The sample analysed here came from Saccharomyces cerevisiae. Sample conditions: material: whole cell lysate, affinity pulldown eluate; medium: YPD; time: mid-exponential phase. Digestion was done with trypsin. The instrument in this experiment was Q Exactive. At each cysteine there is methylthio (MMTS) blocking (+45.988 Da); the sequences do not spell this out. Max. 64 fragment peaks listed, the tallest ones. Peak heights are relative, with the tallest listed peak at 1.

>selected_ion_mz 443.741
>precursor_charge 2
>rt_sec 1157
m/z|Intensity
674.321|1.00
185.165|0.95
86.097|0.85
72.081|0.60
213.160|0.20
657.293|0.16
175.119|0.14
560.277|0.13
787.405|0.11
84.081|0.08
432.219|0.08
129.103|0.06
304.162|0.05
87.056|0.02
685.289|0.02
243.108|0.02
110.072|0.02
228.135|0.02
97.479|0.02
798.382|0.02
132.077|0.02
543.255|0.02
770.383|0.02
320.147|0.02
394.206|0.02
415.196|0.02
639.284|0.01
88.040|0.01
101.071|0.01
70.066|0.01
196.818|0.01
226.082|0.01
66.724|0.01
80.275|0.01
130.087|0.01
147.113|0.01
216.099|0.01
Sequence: VINQQER - 0.99
Formula: C36H63N13O13
Calculated monoisotopic mass: 885.4668 Da
Share of listed intensity explained: 92%
Cleavages seen: 6 of 6
Protein: Tricalbin-3 (TCB3, Q03640)
Residues: 33-39
Measured neutral mass: 885.467 Da
Peak identities:
y5	674.32
a2	185.17
imm. L/I	86.10
imm. V	72.08
b2	213.16
y5-NH3	657.29
y1	175.12
y4	560.28
y6	787.41
y3	432.22
y2	304.16
imm. N	87.06
internal NQ	243.11
internal IN	228.14
y4-NH3	543.26
y6-NH3	770.38
y6^2	394.21
y3-NH3	415.20
imm. Q	101.07